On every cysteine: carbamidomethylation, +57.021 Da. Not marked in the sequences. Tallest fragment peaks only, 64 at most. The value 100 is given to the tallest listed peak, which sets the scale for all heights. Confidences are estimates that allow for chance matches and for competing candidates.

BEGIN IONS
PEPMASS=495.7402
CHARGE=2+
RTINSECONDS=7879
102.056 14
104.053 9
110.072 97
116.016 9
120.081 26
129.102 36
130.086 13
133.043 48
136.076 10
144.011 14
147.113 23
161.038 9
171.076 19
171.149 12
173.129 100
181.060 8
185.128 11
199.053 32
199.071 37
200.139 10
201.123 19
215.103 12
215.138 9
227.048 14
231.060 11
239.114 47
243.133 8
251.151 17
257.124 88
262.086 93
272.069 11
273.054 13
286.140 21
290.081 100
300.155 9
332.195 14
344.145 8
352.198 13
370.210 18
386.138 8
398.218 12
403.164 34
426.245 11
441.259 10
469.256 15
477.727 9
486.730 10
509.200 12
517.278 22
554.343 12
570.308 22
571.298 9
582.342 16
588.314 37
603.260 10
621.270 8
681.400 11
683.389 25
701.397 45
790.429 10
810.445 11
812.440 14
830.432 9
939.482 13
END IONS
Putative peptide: CELAFLHT, probability 99%
Mods: only the fixed ones
Molecular formula: C44H67N11O13S
Precursor mass error: +1.8 ppm
Bonds covered: 5 of 7
Protein's organism: Homo sapiens
Order not fixed by the main ion series: C1-E2, H7-T8
Peak labels: y2 (257.124), y3 (370.210), y4 (517.278), y5 (588.314), y6 (701.397), b2 (290.081), b3 (403.164), b5 (621.270), y1-H2O (102.056), y2-H2O (239.114), y3-H2O (352.198), y5-H2O (570.308), y6-H2O (683.389), b2-H2O (272.069), b5-H2O (603.260), a1 (133.043), a2 (262.086), prec-H2O^2 (486.730), internal LA (185.128), internal EL-CO (215.138), internal EL (243.133), internal LH (251.151), internal LAF (332.195), internal FLH (398.218), internal AFLH (469.256), H immonium (110.072), F immonium (120.081)

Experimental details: Taxon: Homo sapiens. Sample details: material: colorectal tissue, microdissected cells (FFPE); clinical group: normal mucosa. The method of fragmentation was HCD.